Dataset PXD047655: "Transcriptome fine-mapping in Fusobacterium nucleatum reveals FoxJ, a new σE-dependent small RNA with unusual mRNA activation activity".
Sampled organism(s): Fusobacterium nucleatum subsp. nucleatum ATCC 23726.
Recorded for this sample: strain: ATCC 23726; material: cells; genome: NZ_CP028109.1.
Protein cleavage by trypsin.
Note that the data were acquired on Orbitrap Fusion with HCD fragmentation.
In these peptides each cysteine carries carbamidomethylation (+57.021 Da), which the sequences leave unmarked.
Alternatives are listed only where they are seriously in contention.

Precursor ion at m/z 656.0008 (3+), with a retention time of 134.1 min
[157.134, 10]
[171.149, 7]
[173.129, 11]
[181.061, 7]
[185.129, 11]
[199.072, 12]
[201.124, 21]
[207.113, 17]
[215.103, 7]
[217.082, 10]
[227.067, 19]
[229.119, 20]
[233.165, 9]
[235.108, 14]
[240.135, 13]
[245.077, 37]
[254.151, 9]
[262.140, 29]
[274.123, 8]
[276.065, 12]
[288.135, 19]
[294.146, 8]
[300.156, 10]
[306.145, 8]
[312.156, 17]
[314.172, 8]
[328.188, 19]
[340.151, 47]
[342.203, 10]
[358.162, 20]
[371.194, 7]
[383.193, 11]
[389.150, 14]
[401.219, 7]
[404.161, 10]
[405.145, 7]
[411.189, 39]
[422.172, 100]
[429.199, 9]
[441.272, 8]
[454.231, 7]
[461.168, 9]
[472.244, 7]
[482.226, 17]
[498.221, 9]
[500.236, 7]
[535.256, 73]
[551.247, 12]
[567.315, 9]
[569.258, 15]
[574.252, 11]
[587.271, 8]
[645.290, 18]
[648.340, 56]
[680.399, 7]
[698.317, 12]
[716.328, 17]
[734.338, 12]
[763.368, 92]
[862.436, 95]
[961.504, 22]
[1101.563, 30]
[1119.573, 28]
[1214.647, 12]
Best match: EDLAASFLGTVVDILCDK (prob. 99%)
Formula: C86H140N20O30S; Calculated monoisotopic mass: 1964.9765 Da; Precursor error: +2.1 ppm; Bonds covered: 14 of 17
Fragment matches:
157.134 → LA-CO internal
173.129 → TV-CO internal
185.129 → LA internal
201.124 → TV internal
207.113 → SF-CO internal
215.103 → VD internal
217.082 → a2+
227.067 → b2-H2O+
229.119 → DL internal
235.108 → SF internal
245.077 → b2+
262.140 → y2+
274.123 → LC internal
276.065 → CD internal
288.135 → ASF-H2O internal
300.156 → DLA internal
306.145 → ASF internal
314.172 → VVD internal
328.188 → VDI internal
340.151 → b3-H2O+
342.203 → DIL internal
358.162 → b3+
371.194 → DLAA internal
389.150 → LCD internal
404.161 → y3-H2O+
405.145 → y3-NH3+
411.189 → b4-H2O+
422.172 → y3+
429.199 → b4+
441.272 → VDIL internal
472.244 → a5+
482.226 → b5-H2O+
500.236 → b5+
535.256 → y4+
569.258 → b6-H2O+
587.271 → b6+
648.340 → y5+
716.328 → b7-H2O+
734.338 → b7+
763.368 → y6+
862.436 → y7+
961.504 → y8+
1101.563 → y10-H2O+
1119.573 → y10+
1214.647 → y11-H2O+